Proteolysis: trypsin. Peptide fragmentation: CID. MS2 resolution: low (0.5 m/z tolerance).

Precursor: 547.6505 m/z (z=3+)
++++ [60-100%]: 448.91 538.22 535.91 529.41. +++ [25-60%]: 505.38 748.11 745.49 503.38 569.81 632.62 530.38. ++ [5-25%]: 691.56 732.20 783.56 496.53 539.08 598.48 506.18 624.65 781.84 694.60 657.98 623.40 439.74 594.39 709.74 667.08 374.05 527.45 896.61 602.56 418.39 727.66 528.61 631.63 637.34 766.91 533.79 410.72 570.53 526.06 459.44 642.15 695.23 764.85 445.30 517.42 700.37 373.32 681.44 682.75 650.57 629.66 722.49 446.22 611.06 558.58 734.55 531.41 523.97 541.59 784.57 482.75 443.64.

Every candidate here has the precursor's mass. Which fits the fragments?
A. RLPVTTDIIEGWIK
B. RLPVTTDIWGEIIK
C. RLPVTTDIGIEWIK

The answer is RLPVTTDIIEGWIK, option A.

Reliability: 0.99
Peaks accounted for: b8 2+ = 448.91; y9 2+ = 538.22; b9 2+ = 505.38; b13 2+ = 748.11; y6 = 745.49; y4 = 503.38; b10 2+ = 569.81; y5 = 632.62; b12 2+ = 691.56; b7 = 783.56; b11 2+ = 598.48; b8 = 896.61; b7 isotope = 784.57